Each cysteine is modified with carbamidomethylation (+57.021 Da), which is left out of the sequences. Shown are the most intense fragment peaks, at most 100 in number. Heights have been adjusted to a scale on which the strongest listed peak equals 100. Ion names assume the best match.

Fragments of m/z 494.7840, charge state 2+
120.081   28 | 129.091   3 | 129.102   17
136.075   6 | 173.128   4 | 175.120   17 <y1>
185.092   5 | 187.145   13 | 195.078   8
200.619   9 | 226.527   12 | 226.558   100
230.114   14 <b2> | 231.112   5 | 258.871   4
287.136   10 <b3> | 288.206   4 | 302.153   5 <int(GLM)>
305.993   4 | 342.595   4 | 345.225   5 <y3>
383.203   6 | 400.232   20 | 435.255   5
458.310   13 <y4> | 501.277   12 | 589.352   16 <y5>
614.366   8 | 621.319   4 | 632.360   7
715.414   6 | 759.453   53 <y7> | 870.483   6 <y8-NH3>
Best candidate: TQGLMILGR
ID confidence: 0.99
Other candidates: nothing close
Mods: none
Monoisotopic mass: 987.5535 Da
Explained intensity: 32%
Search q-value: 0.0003
Residues the ladder does not order: T1-Q2, L7-G8
Probably co-isolated: KYESLFTLTPQR [z=3] - y3 400.232, y4 501.277, y5 614.366, y6 715.414

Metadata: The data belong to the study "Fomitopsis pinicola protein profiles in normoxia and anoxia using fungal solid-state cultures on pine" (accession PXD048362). Sampled organism(s): Fomitopsis pinicola. The protease here was trypsin. Acquisition was done on Orbitrap Exploris 480.